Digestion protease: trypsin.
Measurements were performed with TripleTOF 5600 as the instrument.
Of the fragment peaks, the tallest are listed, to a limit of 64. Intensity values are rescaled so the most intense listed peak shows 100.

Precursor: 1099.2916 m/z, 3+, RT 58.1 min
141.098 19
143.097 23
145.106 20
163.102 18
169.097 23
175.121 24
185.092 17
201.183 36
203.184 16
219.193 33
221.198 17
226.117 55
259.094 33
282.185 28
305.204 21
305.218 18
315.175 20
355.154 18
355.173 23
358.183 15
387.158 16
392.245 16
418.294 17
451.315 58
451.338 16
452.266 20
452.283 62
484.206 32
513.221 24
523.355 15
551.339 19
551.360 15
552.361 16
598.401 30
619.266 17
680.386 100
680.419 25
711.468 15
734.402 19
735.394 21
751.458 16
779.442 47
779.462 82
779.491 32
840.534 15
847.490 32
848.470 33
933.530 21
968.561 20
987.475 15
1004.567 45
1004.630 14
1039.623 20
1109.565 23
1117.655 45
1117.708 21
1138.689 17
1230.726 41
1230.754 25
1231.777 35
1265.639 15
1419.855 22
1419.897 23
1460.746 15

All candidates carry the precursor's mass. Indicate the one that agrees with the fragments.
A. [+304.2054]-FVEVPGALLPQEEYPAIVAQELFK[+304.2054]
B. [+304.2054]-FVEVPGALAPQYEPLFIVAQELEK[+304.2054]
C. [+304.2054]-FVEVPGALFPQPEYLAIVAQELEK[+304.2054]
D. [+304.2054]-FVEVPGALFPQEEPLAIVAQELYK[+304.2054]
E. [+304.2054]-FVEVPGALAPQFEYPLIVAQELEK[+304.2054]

A, sequence [+304.2054]-FVEVPGALLPQEEYPAIVAQELFK[+304.2054]. The counts of b and y ions that match are 14 for A, 8 for B, 8 for C, 8 for D and 8 for E.

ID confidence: firm, 99%
Annotation: 451.315 is y1, 711.468 is y3, 968.561 is y5, 1039.623 is y6, 1138.689 is y7, 1419.855 is y10, 452.283 is b1, 551.360 is b2, 680.386 is b3, 779.462 is b4, 933.530 is b6, 1004.567 is b7, 1117.655 is b8, 1230.726 is b9, 847.490 is y12-H2O²⁺, 523.355 is a2, 226.117 is internal PGA, 484.206 is internal PQEE